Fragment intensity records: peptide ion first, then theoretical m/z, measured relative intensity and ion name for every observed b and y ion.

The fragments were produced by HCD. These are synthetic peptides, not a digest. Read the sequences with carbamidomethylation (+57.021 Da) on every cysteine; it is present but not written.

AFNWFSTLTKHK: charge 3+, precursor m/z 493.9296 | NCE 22
147.113/1 y1
219.113/16 b2
284.172/2 y2
333.156/3 b3
407.743/2 y7^2
481.277/9 y8^2
513.314/1 y4
574.317/19 y9^2
631.338/100 y10^2
704.872/13 y11^2
814.478/2 y7
961.547/2 y8

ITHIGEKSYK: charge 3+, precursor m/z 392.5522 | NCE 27
147.113/16 y1
199.108/3 y3^2
215.139/8 b2
310.176/4 y2
327.676/3 y5^2
352.198/28 b3
356.187/4 y6^2
397.208/12 y3
412.729/4 y7^2
481.259/56 y8^2
515.272/7 b9^2
525.303/7 y4
531.783/100 y9^2
654.346/3 y5
711.367/42 y6
824.451/41 y7

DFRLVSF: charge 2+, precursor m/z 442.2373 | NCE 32
166.086/100 y1
253.118/47 y2
419.204/38 b3
532.288/43 b4
621.372/11 y5
631.356/38 b5
718.388/23 b6

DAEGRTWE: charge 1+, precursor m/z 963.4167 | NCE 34
187.071/10 b2
316.114/8 b3
334.140/9 y2
373.135/5 b4
435.187/5 y3
529.237/25 b5
591.289/3 y4
630.284/12 b6
648.310/54 y5
777.353/2 y6
816.363/9 b7
848.390/100 y7

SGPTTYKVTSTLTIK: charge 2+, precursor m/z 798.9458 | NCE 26
147.113/47 y1
242.114/7 b3
260.197/48 y2
343.161/16 b4
361.245/35 y3
444.209/14 b5
468.245/2 b9^2
474.329/8 y4
562.285/5 b11^2
575.376/5 y5
577.345/4 y10^2
607.272/18 b6
618.827/7 b12^2
627.869/14 y11^2
662.408/18 y6
669.351/30 b13^2
726.919/100 y13^2
735.367/14 b7
755.430/26 y14^2
763.456/48 y7
834.436/36 b8
862.524/58 y8
935.483/14 b9
990.619/52 y9
1022.515/6 b10
1123.563/11 b11
1153.683/48 y10
1236.647/12 b12
1254.730/21 y11
1337.695/20 b13
1355.778/7 y12
1450.779/12 b14

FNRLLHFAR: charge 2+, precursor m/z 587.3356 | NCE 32
175.119/100 y1
246.156/14 y2
262.119/14 b2
265.645/3 y4^2
378.729/2 y6^2
391.227/43 b6^2
393.224/21 y3
418.220/27 b3
456.780/12 y7^2
464.761/26 b7^2
500.280/26 b8^2
513.801/13 y8^2
530.283/50 y4
531.304/14 b4
643.367/41 y5
644.388/31 b5
756.452/54 y6
781.447/36 b6
928.515/14 b7
999.552/37 b8

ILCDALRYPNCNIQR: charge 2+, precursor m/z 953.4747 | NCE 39
175.119/100 y1
227.175/30 b2
303.178/14 y2
387.206/11 b3
416.262/8 y3
451.219/3 y7^2
502.233/12 b4
530.305/7 y4
573.270/17 b5
610.801/4 y9^2
667.343/5 y10^2
686.354/6 b6
690.335/8 y5
702.862/61 y11^2
760.375/6 y12^2
804.378/14 y6
840.391/4 y13^2
842.455/24 b7
901.431/100 y7
1005.519/10 b8
1064.494/52 y8
1216.614/7 b10
1376.645/4 b11
1490.688/12 b12

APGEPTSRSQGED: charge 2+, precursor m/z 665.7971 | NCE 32
169.097/12 b2
226.119/10 b3
320.109/1 y3
355.161/46 b4
488.720/18 y9^2
506.246/2 b10^2
553.241/1 y10^2
599.278/8 b12^2
630.279/53 y12^2
691.301/2 y6
778.333/5 y7
879.380/6 y8
976.433/100 y9
1011.485/1 b10
1105.476/4 y10
1162.497/22 y11
1259.550/1 y12

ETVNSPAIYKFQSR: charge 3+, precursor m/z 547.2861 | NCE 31
175.119/3 y1
231.098/9 b2
262.151/3 y2
333.190/2 y5^2
390.210/6 y3
414.722/7 y6^2
471.264/9 y7^2
506.782/8 y8^2
537.278/25 y4
555.309/100 y9^2
598.825/61 y10^2
655.846/63 y11^2
665.373/20 y5
705.380/24 y12^2
755.904/3 y13^2
828.436/42 y6
941.520/13 y7
1012.557/8 y8
1109.610/13 y9
1196.642/2 y10

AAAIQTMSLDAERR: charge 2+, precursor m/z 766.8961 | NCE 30
143.081/18 b2
175.119/53 y1
214.119/79 b3
327.203/31 b4
331.220/54 y2
455.261/9 b5
489.245/6 y8^2
531.300/100 y4
539.769/11 y9^2
556.309/12 b6
603.798/20 y10^2
646.327/10 y5
660.340/27 y11^2
687.349/7 b7
695.859/37 y12^2
731.378/15 y13^2
759.411/8 y6
846.443/15 y7
977.483/8 y8
1002.492/11 b10
1078.531/21 y9
1206.590/15 y10
1358.673/15 b13

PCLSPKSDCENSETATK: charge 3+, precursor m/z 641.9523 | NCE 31
147.113/38 y1
248.160/30 y2
258.091/82 b2
319.198/13 y3
371.175/12 b3
420.245/18 y4
443.210/13 b8^2
458.207/30 b4
549.288/9 y5
555.260/12 b5
587.747/7 b10^2
636.320/32 y6
644.768/9 b11^2
685.299/19 y12^2
733.825/100 y13^2
750.363/26 y7
777.341/67 y14^2
803.330/6 b14^2
833.883/71 y15^2
879.405/13 y8
885.413/6 b8
913.898/91 y16^2
1039.436/14 y9
1154.463/15 y10
1241.495/30 y11